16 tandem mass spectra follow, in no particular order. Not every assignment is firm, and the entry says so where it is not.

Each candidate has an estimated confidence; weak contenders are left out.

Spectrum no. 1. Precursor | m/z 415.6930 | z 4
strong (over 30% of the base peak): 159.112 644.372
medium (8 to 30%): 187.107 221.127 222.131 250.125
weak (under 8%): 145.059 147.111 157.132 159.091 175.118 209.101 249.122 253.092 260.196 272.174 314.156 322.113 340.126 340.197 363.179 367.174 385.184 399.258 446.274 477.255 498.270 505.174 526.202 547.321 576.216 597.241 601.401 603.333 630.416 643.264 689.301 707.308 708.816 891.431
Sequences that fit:
1. VSGYHYGLLTCESCK	fairly high, 90%
Chemical formula: C72H110N18O23S2
Calculated monoisotopic mass: 1658.7433 Da
Error: -0.2 ppm
Intensity explained: 20%
Precursor neutral mass: 1658.743 Da
Residues whose order the peaks leave open: V1-S2, Y4-Y6, G7-S13
Peaks accounted for: y1 147.111, a2 159.112, b2 187.107, y2 250.125, b6-H2O 689.301, b6 707.308, y12 2+ 708.816

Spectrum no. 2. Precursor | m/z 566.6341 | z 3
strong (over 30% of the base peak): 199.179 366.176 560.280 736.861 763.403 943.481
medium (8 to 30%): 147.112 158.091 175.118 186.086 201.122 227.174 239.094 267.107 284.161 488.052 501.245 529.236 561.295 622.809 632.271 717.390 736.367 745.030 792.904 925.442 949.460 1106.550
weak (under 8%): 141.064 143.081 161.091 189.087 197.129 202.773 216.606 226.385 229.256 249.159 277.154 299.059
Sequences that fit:
1. LLVEHYPEGVNAQTK	high, 99%
Chemical formula: C76H120N20O24
Calculated monoisotopic mass: 1696.8784 Da
Error: +1.2 ppm
Intensity explained: 48%
Precursor neutral mass: 1696.880 Da
Residues whose order the peaks leave open: V3-H5, P7-E8, G9-V10, N11-T14
Peaks accounted for: y1 147.112, a2 199.179, b2 227.174, VEH internal 366.176, VEHY internal 529.236, y5 561.295, y7 717.390, y13 2+ 736.367, y14 2+ 792.904, y9 943.481, y10 1106.550

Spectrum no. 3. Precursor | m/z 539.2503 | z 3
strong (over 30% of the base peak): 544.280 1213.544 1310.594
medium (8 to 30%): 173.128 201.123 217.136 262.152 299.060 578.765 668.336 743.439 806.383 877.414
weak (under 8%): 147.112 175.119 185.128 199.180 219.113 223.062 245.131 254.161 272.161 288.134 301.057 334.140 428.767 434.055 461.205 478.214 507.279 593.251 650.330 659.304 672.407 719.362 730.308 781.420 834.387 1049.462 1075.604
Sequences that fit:
1. ASFPGPSELHSEDSR	high, 99%
Chemical formula: C68H102N20O26
Calculated monoisotopic mass: 1614.7274 Da
Error: +1.0 ppm
Intensity explained: 45%
Precursor neutral mass: 1614.729 Da
Residues whose order the peaks leave open: A1-F3, P6-L9, S11-D13
Peaks accounted for: y1 175.119, FP internal 245.131, y2 262.152, b3-H2O 288.134, y8-NH3 2+ 478.214, y10 2+ 578.765, y5 593.251, y6 730.308, y11 1213.544, y12 1310.594

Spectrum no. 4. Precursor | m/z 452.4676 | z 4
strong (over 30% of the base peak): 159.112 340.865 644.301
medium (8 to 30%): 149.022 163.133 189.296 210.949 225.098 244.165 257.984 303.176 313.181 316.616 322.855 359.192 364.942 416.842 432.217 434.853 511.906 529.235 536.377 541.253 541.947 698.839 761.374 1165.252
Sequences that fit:
1. SVSHGSNHTQKPDEQR	fairly high, 90%
Chemical formula: C72H115N27O28
Calculated monoisotopic mass: 1805.8405 Da
Error: +0.4 ppm
Intensity explained: 44%
Precursor neutral mass: 1805.841 Da
Residues whose order the peaks leave open: S1-S3, G5-K11, P12-D13, Q15-R16
Peaks accounted for: a2 159.112, SH internal 225.098, y2 303.176, y3 432.217, y13 3+ 511.906, y4-H2O 529.235, y5 644.301, y12 2+ 698.839

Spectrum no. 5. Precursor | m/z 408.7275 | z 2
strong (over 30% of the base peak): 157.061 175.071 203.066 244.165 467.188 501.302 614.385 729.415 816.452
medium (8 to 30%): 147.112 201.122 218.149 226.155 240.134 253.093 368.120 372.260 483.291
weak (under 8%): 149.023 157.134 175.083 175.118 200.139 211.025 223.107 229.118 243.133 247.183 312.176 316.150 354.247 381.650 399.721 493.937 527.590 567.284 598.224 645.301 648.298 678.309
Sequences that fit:
1. SDIEKPK	high, 99%
Chemical formula: C35H61N9O13
Calculated monoisotopic mass: 815.4389 Da
Error: +1.9 ppm
Intensity explained: 65%
Precursor neutral mass: 815.440 Da
Residues whose order the peaks leave open: none
Peaks accounted for: y1 147.112, a2 175.071, DI-CO internal 201.122, b2 203.066, y2-H2O 226.155, DI internal 229.118, IE internal 243.133, y2 244.165, b3 316.150, y3-H2O 354.247, y3 372.260, p-H2O 2+ 399.721, y4-H2O 483.291, y4 501.302, y5 614.385, y6 729.415

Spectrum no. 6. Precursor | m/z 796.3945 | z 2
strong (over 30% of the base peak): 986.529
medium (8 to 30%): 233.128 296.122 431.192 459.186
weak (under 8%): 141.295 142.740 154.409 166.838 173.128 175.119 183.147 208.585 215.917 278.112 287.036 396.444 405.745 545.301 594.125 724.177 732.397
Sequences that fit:
1. (-17.03)-QSPYFPLLEDLMR	fairly high, 90%
Chemical formula: C74H110N16O21S
Calculated monoisotopic mass: 1590.7752 Da
Error: -0.5 ppm
Intensity explained: 72%
Precursor neutral mass: 1590.774 Da
Residues whose order the peaks leave open: Q1-P3, P6-M12
Peaks accounted for: y1 175.119, b3-H2O 278.112, b3 296.122, a4 431.192, b4 459.186, y8 986.529

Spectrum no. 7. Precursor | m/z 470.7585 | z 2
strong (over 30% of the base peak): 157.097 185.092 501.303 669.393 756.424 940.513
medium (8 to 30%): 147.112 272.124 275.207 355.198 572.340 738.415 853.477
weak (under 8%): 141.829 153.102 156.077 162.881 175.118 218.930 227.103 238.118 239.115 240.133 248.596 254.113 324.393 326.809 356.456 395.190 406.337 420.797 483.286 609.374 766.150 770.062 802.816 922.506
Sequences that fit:
1. SPSPAPEKK	high, 99%
Chemical formula: C41H69N11O14
Calculated monoisotopic mass: 939.5025 Da
Error: -0.1 ppm
Intensity explained: 89%
Precursor neutral mass: 939.502 Da
Residues whose order the peaks leave open: P6-E7
Peaks accounted for: y1 147.112, a2 157.097, b2 185.092, PE internal 227.103, b3-H2O 254.113, b3 272.124, y2 275.207, PEK internal 355.198, PAPE internal 395.190, y4 501.303, y5 572.340, y6 669.393, y7-H2O 738.415, y7 756.424, y8 853.477, p 940.513

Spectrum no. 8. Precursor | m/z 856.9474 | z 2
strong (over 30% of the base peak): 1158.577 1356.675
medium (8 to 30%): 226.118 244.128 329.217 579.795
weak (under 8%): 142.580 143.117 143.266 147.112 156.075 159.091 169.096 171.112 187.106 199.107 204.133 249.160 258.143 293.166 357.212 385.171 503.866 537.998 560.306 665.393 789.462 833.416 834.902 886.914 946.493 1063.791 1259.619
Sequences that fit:
1. VSGLPTPDLSWQLDGK	fairly high, 90%
Chemical formula: C77H121N19O25
Calculated monoisotopic mass: 1711.8781 Da
Error: +1.3 ppm
Intensity explained: 90%
Precursor neutral mass: 1711.880 Da
Residues whose order the peaks leave open: V1-S2, P7-D8, S10-W11, Q12-D14
Peaks accounted for: GL-CO internal 143.117, y1 147.112, W immonium 159.091, b2-H2O 169.096, GL internal 171.112, b2 187.106, PT internal 199.107, y2 204.133, b3-H2O 226.118, b3 244.128, SGL internal 258.143, a4 329.217, b4 357.212, y5 560.306, y10 2+ 579.795, y7 833.416, y8 946.493, y10 1158.577, y11 1259.619, y12 1356.675

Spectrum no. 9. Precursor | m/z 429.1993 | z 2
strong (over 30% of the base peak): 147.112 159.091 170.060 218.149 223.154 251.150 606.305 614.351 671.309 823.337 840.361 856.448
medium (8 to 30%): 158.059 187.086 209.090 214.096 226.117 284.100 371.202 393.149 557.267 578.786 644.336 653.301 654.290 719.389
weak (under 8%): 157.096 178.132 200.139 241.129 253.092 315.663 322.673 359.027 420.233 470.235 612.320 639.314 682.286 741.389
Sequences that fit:
1. WNADHSK	high, 98%
Chemical formula: C37H52N12O12
Calculated monoisotopic mass: 856.3828 Da
Error: +1.5 ppm
Intensity explained: 30%
Precursor neutral mass: 856.384 Da
Residues whose order the peaks leave open: A3-D4, H5-S6
Peaks accounted for: y1 147.112, W immonium 159.091, b2-NH3 284.100, y3 371.202, y5 557.267, y6-H2O 653.301, y6-NH3 654.290, y6 671.309

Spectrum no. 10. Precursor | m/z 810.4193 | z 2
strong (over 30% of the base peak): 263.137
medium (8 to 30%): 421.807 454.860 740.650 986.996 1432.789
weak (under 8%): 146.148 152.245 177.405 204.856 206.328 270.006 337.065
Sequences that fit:
1. VYWSDSTLHRISR	low, 60%
2. another sequence or form	low, 40%
Precursor neutral mass: 1618.824 Da
Peaks accounted for: b2 263.137

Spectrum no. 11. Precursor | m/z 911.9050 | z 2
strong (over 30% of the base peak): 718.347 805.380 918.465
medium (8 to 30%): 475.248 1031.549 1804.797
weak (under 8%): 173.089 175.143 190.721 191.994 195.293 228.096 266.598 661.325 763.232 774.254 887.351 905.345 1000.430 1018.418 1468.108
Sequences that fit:
1. APPGAAGEGPGCADDEGPVR	low, 60%
2. another sequence or form	low, 40%
Precursor neutral mass: 1821.795 Da
Peaks accounted for: b10 805.380, y10-H2O 1000.430, y10 1018.418

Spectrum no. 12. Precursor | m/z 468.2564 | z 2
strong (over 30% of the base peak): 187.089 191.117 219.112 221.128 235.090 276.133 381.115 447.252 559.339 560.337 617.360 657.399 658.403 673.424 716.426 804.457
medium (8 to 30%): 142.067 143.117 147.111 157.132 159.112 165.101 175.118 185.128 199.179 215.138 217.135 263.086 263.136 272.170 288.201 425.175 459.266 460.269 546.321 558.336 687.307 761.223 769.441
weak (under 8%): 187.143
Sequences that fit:
1. MMLITQAK	high, 99%
Chemical formula: C40H74N10O11S2
Calculated monoisotopic mass: 934.4980 Da
Error: +0.3 ppm
Intensity explained: 30%
Precursor neutral mass: 934.498 Da
Residues whose order the peaks leave open: T5-A7
Peaks accounted for: y1 147.111, a2 235.090, b2 263.086, y4 447.252, y5 560.337, y6 673.424, y7 804.457

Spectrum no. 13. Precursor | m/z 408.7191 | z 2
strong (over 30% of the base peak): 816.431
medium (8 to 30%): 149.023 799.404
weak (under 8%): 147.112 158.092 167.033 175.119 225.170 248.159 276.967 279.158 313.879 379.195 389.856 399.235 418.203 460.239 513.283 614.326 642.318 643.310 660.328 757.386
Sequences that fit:
1. RLEGEGR	fairly high, 90%
Chemical formula: C32H57N13O12
Calculated monoisotopic mass: 815.4250 Da
Error: -1.6 ppm
Intensity explained: 72%
Precursor neutral mass: 815.424 Da
Residues whose order the peaks leave open: L2-E3, G4-G6
Peaks accounted for: y1-NH3 158.092, y1 175.119, b3 399.235, y4 418.203, a6 614.326, b6 642.318, y6 660.328, p 816.431

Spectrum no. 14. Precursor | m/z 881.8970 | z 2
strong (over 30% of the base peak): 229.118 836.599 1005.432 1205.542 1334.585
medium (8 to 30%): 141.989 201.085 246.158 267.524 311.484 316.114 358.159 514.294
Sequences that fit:
1. IDEAESLNDEELEEK	fairly high, 90%
Chemical formula: C72H115N17O34
Calculated monoisotopic mass: 1761.7792 Da
Error: +0.1 ppm
Intensity explained: 72%
Precursor neutral mass: 1761.779 Da
Residues whose order the peaks leave open: I1-D2, S6-L7, N8-K15
Peaks accounted for: EA internal 201.085, b2 229.118, DEA internal 316.114, b3 358.159, y8 1005.432, y10 1205.542, y11 1334.585

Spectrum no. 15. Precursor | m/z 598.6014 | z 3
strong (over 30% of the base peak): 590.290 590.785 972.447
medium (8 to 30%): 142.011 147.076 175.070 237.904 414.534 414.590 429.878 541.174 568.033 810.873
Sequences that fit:
1. SSSSTGSEVGGQSTGSNHK	low, 60%
2. another sequence or form	low, 40%
Precursor neutral mass: 1792.782 Da
Peaks accounted for: a2 147.076, b2 175.070, y10 972.447

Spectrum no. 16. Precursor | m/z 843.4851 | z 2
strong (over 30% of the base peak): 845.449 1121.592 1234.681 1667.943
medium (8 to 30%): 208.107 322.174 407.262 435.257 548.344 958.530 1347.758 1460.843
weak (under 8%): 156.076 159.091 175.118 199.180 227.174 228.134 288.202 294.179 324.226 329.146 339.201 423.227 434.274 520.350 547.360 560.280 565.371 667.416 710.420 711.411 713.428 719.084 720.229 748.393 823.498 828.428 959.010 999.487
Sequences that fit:
1. QPILIYIPPYAELR	high, 99%
Chemical formula: C82H128N18O20
Calculated monoisotopic mass: 1684.9552 Da
Error: +0.2 ppm
Intensity explained: 68%
Precursor neutral mass: 1684.956 Da
Residues whose order the peaks leave open: Q1-P2, P9-E12
Peaks accounted for: y1 175.118, IL-CO internal 199.180, b2-H2O 208.107, IL internal 227.174, y2 288.202, b3-NH3 322.174, PIL internal 324.226, b3 339.201, y7 2+ 423.227, b4-H2O 434.274, b4-NH3 435.257, b5-H2O 547.360, b5-NH3 548.344, b5 565.371, b6-H2O 710.420, y6 748.393, b7-H2O 823.498, y7-NH3 828.428, y7 845.449, y8 958.530, y9 1121.592, y10 1234.681, y11 1347.758, y12 1460.843

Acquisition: The sample material stems from Homo sapiens. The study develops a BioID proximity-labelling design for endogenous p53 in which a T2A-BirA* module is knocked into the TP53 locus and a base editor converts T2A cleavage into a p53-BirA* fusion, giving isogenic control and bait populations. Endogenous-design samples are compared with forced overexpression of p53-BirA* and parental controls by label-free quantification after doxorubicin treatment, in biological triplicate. The peptides come from proteins digested with trypsin. These spectra were measured on Q Exactive. Where isotope peaks gave a fragment's charge, it was converted to its singly charged m/z.